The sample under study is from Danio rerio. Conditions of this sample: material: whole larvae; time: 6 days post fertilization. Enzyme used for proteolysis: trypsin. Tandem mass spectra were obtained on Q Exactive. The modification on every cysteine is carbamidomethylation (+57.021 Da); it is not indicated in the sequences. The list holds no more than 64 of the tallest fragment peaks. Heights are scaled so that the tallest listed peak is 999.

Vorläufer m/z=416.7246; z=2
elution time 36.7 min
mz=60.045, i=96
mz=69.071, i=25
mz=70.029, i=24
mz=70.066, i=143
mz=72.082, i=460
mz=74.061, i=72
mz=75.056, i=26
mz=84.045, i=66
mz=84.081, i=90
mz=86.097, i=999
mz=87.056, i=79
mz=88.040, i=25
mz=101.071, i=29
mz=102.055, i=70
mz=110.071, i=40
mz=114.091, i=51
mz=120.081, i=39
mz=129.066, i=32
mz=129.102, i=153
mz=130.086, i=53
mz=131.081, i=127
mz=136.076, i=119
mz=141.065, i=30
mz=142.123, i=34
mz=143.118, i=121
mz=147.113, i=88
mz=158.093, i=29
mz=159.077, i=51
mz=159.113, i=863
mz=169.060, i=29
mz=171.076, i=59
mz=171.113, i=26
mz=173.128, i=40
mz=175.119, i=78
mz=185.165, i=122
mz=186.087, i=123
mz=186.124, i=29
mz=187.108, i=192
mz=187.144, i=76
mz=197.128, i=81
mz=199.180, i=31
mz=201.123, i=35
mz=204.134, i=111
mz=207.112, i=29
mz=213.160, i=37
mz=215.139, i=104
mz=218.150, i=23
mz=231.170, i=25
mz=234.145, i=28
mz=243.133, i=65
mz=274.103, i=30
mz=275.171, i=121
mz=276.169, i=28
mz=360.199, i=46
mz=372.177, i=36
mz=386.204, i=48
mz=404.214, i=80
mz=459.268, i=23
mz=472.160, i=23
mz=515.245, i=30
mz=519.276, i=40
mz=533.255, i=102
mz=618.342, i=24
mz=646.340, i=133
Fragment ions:
147.113  y1
204.134  y2
275.171  y3
404.214  y4
533.255  y5
646.340  y6
187.108  b2
129.102  y1-H2O
130.086  y1-NH3
186.124  y2-H2O
386.204  y4-H2O
515.245  y5-H2O
60.045  a1
159.113  a2
101.071  internal-AG-CO
129.066  internal-AG
185.165  internal-VI-CO
213.160  internal-VI
215.139  internal-IE-CO
243.133  internal-IE
372.177  internal-IEE
72.082  imm. V
84.045  imm. E-H2O
84.081  imm. K-NH3
86.097  imm. L/I
102.055  imm. E
Call: SVIEEAGK
Estimated confidence: 0.99
Modifications: none
Theoretical neutral mass: 831.4338 Da
Precursor mass error: +1.0 ppm
Matched intensity: 69%
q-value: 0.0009
Organism: Danio rerio
Order taken from the database: S1-V2